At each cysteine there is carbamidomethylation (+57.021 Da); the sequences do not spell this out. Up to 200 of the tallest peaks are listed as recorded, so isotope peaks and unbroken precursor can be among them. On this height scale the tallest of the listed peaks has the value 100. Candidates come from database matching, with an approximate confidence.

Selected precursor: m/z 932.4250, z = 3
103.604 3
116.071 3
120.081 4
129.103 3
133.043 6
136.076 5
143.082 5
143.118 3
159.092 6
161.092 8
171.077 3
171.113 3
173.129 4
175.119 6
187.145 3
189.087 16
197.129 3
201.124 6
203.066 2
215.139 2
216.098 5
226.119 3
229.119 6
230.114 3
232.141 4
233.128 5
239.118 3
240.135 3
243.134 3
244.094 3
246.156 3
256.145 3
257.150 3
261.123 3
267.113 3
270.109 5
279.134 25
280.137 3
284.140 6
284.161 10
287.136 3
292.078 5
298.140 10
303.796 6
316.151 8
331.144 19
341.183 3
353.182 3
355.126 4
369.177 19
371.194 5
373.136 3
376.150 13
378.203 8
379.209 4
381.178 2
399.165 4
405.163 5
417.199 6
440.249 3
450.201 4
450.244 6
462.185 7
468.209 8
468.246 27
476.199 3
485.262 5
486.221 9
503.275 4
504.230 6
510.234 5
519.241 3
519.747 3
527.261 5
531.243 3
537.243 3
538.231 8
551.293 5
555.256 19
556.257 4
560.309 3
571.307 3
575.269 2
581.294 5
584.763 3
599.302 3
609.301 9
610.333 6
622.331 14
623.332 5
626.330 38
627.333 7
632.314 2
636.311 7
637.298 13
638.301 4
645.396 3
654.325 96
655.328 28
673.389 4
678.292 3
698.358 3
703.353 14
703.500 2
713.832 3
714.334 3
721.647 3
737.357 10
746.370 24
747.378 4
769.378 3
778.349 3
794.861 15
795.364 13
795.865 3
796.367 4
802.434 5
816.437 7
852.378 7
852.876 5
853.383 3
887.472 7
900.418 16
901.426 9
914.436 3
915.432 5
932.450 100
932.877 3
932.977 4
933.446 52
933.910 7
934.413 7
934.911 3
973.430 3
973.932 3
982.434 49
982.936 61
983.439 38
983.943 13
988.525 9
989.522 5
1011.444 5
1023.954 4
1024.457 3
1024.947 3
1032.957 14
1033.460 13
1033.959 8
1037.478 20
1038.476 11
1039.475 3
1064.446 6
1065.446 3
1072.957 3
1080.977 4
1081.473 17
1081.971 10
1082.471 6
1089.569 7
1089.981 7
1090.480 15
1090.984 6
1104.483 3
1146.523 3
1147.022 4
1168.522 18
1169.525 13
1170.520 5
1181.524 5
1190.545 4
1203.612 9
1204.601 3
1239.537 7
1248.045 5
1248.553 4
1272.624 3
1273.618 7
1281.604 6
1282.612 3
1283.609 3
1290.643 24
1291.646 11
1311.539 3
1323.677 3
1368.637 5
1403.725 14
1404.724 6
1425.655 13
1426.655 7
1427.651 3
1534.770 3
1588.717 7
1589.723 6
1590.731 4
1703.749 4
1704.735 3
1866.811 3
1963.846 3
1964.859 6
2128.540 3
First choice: STIDSLNTPYDYGSIMHYDATAFGR
Match confidence: very strong, 99%
Next best: nothing close
PTMs: none
Elemental formula: C123H179N31O42S
Monoisotopic mass: 2794.2545 Da
Error: -0.5 ppm
Explained intensity: 41%
Bond coverage: 21 of 24
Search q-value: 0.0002
Source protein: Metalloendopeptidase (LOC116298933, A0A6P8I607)
Precursor neutral mass: 2794.253 Da
Marked peaks:
- immonium F, 120.081
- immonium Y, 136.076
- a2, 161.092
- b2-H2O, 171.077
- y1, 175.119
- b2, 189.087
- y2, 232.141
- b3-H2O, 284.161
- internal-IDS-H2O, 298.140
- internal-IDS, 316.151
- y7 2+, 369.177
- internal-PYD, 376.150
- b4, 417.199
- y4, 450.244
- b5-H2O, 486.221
- b5, 504.230
- y9-H2O 2+, 510.234
- y9 2+, 519.241
- y9 2+ isotope, 519.747
- y5, 551.293
- y10 2+, 584.763
- b6-H2O, 599.302
- y6, 622.331
- y6 isotope, 623.332
- y7, 737.357
- y14 2+, 794.861
- y14 2+ isotope, 795.364
- y14 2+ 2nd isotope, 795.865
- y14 2+ 3rd isotope, 796.367
- y15 2+, 852.378
- y15 2+ isotope, 852.876
- y15 2+ 2nd isotope, 853.383
- y8, 900.418
- y8 isotope, 901.426
- y17-H2O 2+, 973.430
- y17-H2O 2+ isotope, 973.932
- y17 2+, 982.434
- y17 2+ isotope, 982.936
- y17 2+ 2nd isotope, 983.439
- y17 2+ 3rd isotope, 983.943
- y18-H2O 2+, 1023.954
- y18-H2O 2+ isotope, 1024.457
- y18 2+, 1032.957
- y18 2+ isotope, 1033.460
- y18 2+ 2nd isotope, 1033.959
- y9, 1037.478
- y9 isotope, 1038.476
- y9 2nd isotope, 1039.475
- y19-H2O 2+, 1080.977
- y19-NH3 2+, 1081.473
- y19-NH3 2+ isotope, 1081.971
- y19-NH3 2+ 2nd isotope, 1082.471
- y19 2+, 1089.981
- y19 2+ isotope, 1090.480
- y19 2+ 2nd isotope, 1090.984
- y20 2+, 1146.523
- y20 2+ isotope, 1147.022
- y10, 1168.522
- y10 isotope, 1169.525
- y10 2nd isotope, 1170.520
- y21-NH3 2+, 1181.524
- y11, 1281.604
- y11 isotope, 1282.612
- y11 2nd isotope, 1283.609
- y12, 1368.637
- y13, 1425.655
- y13 isotope, 1426.655
- y13 2nd isotope, 1427.651
- y14, 1588.717
- y14 isotope, 1589.723
- y14 2nd isotope, 1590.731
- y15, 1703.749
- y16, 1866.811
- y17, 1963.846
- y17 isotope, 1964.859
Likely interfering peptide: AVCMLSNTTAIAEAWAR (2+), giving b2 171.113, y2 246.156, b3 331.144, b4 462.185, y4 503.275, b5 575.269, y5 632.314, y6 703.353, y7 816.437, y8 887.472, y9 988.525, y10 1089.569, y11 1203.612, y12 1290.643, y13 1403.725, y14 1534.770

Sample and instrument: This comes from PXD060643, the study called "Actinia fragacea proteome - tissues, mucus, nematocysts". The material is from Actinia fragacea. Sample conditions: extract: SDT buffer protein extract, trypsin digest. Digestion enzyme: trypsin. Spectra were acquired by HCD fragmentation; the instrument was Q Exactive HF.